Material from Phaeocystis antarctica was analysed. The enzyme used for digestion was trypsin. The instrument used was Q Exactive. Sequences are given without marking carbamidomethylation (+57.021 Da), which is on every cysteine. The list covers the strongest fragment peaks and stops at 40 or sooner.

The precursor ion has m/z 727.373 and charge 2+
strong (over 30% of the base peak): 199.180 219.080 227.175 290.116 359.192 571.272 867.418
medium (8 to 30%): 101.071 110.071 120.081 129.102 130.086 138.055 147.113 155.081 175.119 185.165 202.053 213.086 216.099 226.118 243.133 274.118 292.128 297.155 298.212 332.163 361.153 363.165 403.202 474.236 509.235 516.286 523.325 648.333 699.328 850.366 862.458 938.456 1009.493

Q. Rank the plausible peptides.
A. LLAM[Oxidation]AAPAGAPDPDK (99%)

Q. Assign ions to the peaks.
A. y1-H2O at 129.102; y1-NH3 at 130.086; y1 at 147.113; a2 at 199.180; int(PD) at 213.086; int(AM[Oxidation]) at 219.080; int(PAG) at 226.118; b2 at 227.175; int(AM[Oxidation]A) at 290.116; int(APAG) at 297.155; b3 at 298.212; int(LAM[Oxidation]) at 332.163; y3 at 359.192; int(AM[Oxidation]AA) at 361.153; int(LAM[Oxidation]A) at 403.202; int(PAGAPD) at 509.235; b5 at 516.286; b6-CH4SO at 523.325; y5 at 571.272; y7 at 699.328; y9 at 867.418; y10 at 938.456; y11 at 1009.493

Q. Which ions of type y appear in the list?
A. y1, y3, y5, y7, y9, y10 and y11.

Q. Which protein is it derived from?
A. Uncharacterized protein (PANT1444_LOCUS3472, A0A7S0E3T2), residues 55 to 69.

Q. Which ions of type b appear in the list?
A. b2, b3 and b5.